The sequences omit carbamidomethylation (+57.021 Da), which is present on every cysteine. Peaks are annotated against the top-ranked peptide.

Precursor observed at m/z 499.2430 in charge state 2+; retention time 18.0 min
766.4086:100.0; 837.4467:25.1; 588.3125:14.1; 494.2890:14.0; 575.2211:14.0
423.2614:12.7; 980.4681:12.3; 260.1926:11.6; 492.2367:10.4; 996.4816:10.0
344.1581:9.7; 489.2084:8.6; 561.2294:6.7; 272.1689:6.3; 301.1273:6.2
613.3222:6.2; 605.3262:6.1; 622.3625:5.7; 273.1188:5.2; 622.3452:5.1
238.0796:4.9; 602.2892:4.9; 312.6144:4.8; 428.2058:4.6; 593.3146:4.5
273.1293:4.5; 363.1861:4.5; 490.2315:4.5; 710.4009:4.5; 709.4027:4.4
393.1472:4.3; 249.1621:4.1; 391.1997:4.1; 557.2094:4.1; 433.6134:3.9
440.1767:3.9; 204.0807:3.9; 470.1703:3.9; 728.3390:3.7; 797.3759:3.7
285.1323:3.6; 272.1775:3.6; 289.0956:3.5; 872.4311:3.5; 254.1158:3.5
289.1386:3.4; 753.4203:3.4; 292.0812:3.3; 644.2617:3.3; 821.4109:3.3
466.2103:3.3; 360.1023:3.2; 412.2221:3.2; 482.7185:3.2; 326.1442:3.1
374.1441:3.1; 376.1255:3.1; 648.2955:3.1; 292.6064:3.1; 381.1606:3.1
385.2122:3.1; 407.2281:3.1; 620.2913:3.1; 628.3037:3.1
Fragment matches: a(2) (204.0807); y(2) (260.1926); int. GSQ (273.1188); b(3) (289.0956); int. AGSQ (344.1581); b(4) (376.1255); y(3) (423.2614); prec-H2O 2+ (490.2315); y(4) (494.2890); b(6)-H2O (557.2094); b(6) (575.2211); y(5)-NH3 (605.3262); y(5) (622.3625); y(7) (766.4086); y(8) (837.4467)
ID: CAGSQAYLK
Chance of being right: 99%
Formula: C42H68N12O14S; Mass error: +1.6 ppm; Explained intensity: 49%; Order not fixed by the main ion series: L8-K9

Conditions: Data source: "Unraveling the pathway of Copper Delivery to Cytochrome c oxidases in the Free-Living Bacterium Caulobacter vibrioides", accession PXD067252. Sample from Caulobacter vibrioides NA1000. Sample details: strain: NA1000; material: whole cells. Enzyme used for proteolysis: trypsin. Instrument for these spectra: timsTOF Pro.